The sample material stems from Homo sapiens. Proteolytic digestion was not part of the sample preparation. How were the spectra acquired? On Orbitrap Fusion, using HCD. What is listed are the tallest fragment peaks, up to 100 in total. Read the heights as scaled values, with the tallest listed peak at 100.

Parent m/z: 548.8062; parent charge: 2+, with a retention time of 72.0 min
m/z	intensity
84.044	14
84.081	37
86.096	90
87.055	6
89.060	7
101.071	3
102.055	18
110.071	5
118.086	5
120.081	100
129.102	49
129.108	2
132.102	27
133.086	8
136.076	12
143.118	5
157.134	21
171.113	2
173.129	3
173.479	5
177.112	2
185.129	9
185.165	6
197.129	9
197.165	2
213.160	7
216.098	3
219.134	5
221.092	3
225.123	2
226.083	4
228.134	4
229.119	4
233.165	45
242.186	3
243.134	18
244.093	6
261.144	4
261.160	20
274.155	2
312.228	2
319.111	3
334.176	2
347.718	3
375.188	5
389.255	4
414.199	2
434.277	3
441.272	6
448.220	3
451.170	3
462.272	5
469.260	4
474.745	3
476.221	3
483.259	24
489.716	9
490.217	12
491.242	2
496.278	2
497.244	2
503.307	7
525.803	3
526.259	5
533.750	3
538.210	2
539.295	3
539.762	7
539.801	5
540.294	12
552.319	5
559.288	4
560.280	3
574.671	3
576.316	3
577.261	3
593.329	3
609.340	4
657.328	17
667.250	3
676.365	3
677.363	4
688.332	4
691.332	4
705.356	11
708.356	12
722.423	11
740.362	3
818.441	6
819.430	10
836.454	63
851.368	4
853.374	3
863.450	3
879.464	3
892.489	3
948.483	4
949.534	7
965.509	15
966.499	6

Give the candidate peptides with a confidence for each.
FLKYGLNEL - 0.99

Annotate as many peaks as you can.
* 84.044 = imm(E-H2O)
* 84.081 = imm(K-NH3)
* 86.096 = imm(L/I)
* 87.055 = imm(N)
* 102.055 = imm(E)
* 120.081 = imm(F)
* 132.102 = y1
* 136.076 = imm(Y)
* 143.118 = GL-CO internal
* 171.113 = GL internal
* 216.098 = NE-CO internal
* 221.092 = YG internal
* 226.083 = NE-H2O internal
* 228.134 = LN internal
* 233.165 = a2
* 242.186 = LK internal
* 243.134 = y2-H2O
* 244.093 = NE internal
* 261.144 = y2
* 261.160 = b2
* 334.176 = YGL internal
* 375.188 = y3
* 389.255 = b3
* 414.199 = GLNE internal
* 448.220 = YGLN internal
* 462.272 = LKYG internal
* 474.745 = b8-NH3++
* 483.259 = b8++
* 539.801 = precursor-H2O++
* 540.294 = precursor-NH3++
* 552.319 = b4
* 609.340 = b5
* 691.332 = y6-NH3
* 708.356 = y6
* 722.423 = b6
* 948.483 = b8-NH3
* 949.534 = y8
* 965.509 = b8

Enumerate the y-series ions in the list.
y1, y2, y3, y6 and y8.

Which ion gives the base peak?
At m/z 120.081 the ion is imm(F), which denotes the immonium ion of phenylalanine.

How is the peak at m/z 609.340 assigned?
m/z: 609.340 | Ion: b5 | Description: the first 5 residues (FLKYG), charge 1+